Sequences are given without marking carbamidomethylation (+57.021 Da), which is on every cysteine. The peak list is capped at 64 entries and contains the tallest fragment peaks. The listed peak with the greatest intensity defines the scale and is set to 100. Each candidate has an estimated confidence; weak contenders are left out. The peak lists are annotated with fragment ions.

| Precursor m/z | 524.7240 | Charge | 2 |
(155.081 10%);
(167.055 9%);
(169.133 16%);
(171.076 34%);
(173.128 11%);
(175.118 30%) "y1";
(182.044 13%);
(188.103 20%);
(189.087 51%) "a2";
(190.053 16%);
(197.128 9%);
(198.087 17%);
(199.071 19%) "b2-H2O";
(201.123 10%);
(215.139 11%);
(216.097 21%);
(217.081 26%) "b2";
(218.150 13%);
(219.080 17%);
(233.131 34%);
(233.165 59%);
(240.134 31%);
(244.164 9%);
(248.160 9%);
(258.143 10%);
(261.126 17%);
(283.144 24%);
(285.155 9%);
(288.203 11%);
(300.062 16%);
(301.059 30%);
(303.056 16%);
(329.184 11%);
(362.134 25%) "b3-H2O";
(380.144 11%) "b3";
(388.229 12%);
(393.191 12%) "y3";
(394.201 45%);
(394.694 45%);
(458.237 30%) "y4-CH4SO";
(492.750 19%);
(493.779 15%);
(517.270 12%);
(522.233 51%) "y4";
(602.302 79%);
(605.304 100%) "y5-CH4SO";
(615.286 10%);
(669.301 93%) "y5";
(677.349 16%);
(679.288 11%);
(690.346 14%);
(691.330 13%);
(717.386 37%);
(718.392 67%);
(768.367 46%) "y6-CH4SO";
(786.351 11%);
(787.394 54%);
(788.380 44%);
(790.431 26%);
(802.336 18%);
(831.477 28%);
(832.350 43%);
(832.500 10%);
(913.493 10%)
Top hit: DTYFEM[Oxidation]AR - near certain, 99%
Error: +0.3 ppm
Protein: 5-methyltetrahydropteroyltriglutamate--homocysteine methyltransferase (metE, O67606)
Observed mass: 1047.433 Da
Order not fixed by the main ion series: D1-T2, M6-A7

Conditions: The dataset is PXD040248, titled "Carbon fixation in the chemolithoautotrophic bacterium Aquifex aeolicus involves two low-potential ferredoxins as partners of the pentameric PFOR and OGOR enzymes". The analysed material came from Aquifex aeolicus. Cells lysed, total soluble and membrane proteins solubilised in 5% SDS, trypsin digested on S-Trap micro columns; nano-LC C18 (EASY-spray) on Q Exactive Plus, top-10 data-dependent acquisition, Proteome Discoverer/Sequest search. Protease: trypsin. MS2 fragmentation method: HCD.